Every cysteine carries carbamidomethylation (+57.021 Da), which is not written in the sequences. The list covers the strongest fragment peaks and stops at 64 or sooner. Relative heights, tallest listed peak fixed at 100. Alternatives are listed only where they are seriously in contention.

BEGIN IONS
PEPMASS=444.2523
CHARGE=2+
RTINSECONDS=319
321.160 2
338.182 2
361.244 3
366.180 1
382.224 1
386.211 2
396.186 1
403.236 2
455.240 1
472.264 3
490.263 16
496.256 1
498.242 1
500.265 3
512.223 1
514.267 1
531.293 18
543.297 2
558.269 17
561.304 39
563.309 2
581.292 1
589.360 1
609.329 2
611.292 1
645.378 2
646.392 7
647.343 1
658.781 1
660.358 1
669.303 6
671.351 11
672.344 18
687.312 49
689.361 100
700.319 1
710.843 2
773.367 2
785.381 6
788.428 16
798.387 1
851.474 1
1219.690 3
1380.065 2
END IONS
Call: VVQASLDR, 0.99
PTMs: none; Elemental formula: C37H66N12O13; Error: +3.2 ppm; Intensity explained: 58%; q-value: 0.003; Neutral mass: 886.490 Da; Order not shown by the fragments: L6-R8
Annotation:
y6: 689.361
y5: 561.304
y6-NH3: 672.344
y7: 788.428
y4: 490.263
y6-H2O: 671.351
y3: 403.236
y5-H2O: 543.297
y3-NH3: 386.211

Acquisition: The sample was prepared from Phytophthora nicotianae. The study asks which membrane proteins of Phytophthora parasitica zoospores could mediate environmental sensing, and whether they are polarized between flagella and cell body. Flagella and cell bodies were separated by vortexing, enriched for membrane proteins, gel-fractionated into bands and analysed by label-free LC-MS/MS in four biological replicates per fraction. The sample: material: zoospore flagella membrane fraction; time: zoospore stage; medium: V8 liquid medium, then 2% water agar for 7 days, zoospores released in water; extract: membrane-enriched (Mem-PER), SDS-PAGE gel band in-gel tryptic digest. The proteins underwent trypsin digestion. Measured on timsTOF Pro.